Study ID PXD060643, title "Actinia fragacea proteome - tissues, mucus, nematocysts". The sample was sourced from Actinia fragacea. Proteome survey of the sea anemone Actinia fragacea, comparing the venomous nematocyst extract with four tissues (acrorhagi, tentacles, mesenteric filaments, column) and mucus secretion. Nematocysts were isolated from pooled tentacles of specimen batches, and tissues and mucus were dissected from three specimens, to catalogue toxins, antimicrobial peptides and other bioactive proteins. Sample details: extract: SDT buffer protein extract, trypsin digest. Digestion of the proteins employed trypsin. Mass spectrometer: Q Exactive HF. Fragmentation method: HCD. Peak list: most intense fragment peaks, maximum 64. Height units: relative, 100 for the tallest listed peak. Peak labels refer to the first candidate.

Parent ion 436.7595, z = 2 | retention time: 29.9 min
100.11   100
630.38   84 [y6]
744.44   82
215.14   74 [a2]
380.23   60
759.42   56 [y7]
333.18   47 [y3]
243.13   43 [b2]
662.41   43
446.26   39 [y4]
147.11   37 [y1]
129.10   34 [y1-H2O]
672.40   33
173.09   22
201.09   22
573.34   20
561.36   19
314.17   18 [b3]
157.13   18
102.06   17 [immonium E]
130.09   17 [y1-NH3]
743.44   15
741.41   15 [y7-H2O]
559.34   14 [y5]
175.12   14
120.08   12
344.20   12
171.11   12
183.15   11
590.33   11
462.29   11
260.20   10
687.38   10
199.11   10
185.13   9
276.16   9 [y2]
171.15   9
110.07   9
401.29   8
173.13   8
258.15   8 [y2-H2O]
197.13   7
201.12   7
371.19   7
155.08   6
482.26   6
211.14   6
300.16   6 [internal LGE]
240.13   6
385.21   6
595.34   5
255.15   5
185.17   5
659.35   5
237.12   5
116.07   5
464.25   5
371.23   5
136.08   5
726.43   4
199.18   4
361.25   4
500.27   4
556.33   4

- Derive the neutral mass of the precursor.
  Evaluating 2 × (m/z − 1.00728) gives 871.504 Da.

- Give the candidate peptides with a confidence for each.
  IEALLGEK [0.99]

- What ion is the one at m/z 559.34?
  m/z 559.34 is assigned as y5, that is, the last 5 residues (LLGEK), charge 1+.

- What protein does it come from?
  Major antigen-like (LOC116302482, A0A6P8ILJ0, Actinia tenebrosa), residues 2015 to 2022.

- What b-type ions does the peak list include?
  b2 and b3.

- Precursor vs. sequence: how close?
  The calculated m/z equals 436.7580; accordingly, the error equals +3.4 ppm.